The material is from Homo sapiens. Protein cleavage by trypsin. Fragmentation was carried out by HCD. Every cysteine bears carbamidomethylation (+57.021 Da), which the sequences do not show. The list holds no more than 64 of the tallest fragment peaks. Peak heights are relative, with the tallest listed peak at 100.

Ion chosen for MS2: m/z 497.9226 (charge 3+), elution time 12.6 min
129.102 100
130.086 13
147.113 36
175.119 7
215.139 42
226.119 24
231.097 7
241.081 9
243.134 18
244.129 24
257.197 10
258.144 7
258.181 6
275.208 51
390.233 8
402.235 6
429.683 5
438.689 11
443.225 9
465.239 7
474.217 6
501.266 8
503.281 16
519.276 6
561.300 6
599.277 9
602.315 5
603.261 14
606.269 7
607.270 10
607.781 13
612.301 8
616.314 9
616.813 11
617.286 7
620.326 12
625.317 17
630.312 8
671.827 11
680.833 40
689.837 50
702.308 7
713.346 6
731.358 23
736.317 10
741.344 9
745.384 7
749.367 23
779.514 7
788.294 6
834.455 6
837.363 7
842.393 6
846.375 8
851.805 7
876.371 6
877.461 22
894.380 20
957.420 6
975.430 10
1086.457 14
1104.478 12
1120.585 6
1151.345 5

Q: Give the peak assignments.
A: 129.102 (y1-H2O); 130.086 (y1-NH3); 147.113 (y1); 215.139 (a2); 231.097 (int ET); 243.134 (b2); 244.129 (int DK); 257.197 (y2-H2O); 258.144 (int KE); 258.181 (y2-NH3); 275.208 (y2); 390.233 (y3); 474.217 (int TEDK); 501.266 (y4-H2O); 503.281 (y8 2+); 519.276 (y4); 602.315 (y5-H2O); 616.314 (y10-H2O 2+); 616.813 (y10-H2O 2+ M+1); 620.326 (y5); 625.317 (y10 2+); 680.833 (y11-H2O 2+); 689.837 (y11 2+); 731.358 (y6-H2O); 749.367 (y6); 877.461 (y7); 1120.585 (y9)

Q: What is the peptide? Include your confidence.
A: IEEDKKETEDKK
Probability: 99%

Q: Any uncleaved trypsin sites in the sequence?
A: Yes: after K5, K6 and K11 (3 in all).

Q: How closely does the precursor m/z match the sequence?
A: Calculated m/z 497.9227 implies an error of -0.3 ppm.

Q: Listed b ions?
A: b2.

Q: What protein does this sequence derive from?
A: Histone deacetylase 2 (HDAC2, Q92769), residues 447 to 458.